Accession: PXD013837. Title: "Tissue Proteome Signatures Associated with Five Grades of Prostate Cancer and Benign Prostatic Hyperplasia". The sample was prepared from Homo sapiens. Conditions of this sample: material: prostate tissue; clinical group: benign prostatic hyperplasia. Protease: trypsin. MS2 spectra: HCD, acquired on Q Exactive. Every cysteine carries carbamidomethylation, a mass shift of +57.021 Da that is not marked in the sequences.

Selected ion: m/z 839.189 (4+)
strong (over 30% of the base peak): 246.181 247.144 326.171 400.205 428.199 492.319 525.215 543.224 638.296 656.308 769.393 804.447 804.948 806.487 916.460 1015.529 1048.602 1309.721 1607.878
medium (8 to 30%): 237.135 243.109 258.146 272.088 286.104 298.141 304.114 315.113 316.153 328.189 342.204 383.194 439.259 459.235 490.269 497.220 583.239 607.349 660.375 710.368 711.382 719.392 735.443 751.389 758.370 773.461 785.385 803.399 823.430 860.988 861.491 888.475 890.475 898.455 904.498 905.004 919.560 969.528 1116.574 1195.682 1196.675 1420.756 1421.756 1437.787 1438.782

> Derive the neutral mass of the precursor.
Applying (m/z − 1.00728) × 4 yields 3352.727 Da.

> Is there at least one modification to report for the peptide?
No, none to report.

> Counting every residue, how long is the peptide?
The peptide is 30 residues long.

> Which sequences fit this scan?
CGPIDLLFVLDSSESIGLQNFEIAKDFVVK - near certain

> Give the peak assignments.
243.109 (int. QN); 246.181 (y2); 247.144 (int. FV); 258.146 (int. SIG); 286.104 (int. SSE-H2O); 298.141 (int. LDS-H2O); 304.114 (int. SSE); 315.113 (b3); 316.153 (int. LDS); 326.171 (int. PID); 328.189 (int. VLD); 342.204 (int. IDL); 383.194 (int. GPID); 400.205 (a4); 428.199 (b4); 439.259 (int. PIDL); 490.269 (int. KDFV); 492.319 (y4); 525.215 (b5-H2O); 543.224 (b5); 607.349 (y5); 638.296 (b6-H2O); 656.308 (b6); 719.392 (y12^2); 735.443 (y6); 751.389 (b7-H2O); 769.393 (b7); 804.447 (y14^2); 804.948 (y14^2 isotope); 806.487 (y7); 860.988 (y15^2); 861.491 (y15^2 isotope); 898.455 (b8-H2O); 904.498 (y16^2); 916.460 (b8); 919.560 (y8); 1015.529 (b9); 1048.602 (y9); 1195.682 (y10); 1309.721 (y11); 1420.756 (y12-NH3); 1421.756 (y12-NH3 isotope); 1437.787 (y12); 1607.878 (y14)

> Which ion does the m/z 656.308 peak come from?
For m/z 656.308, the assignment is b6: the first 6 residues (CGPIDL), charge 1+.

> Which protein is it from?
Collagen alpha-1(VI) chain (COL6A1, P12109), residues 611 to 640.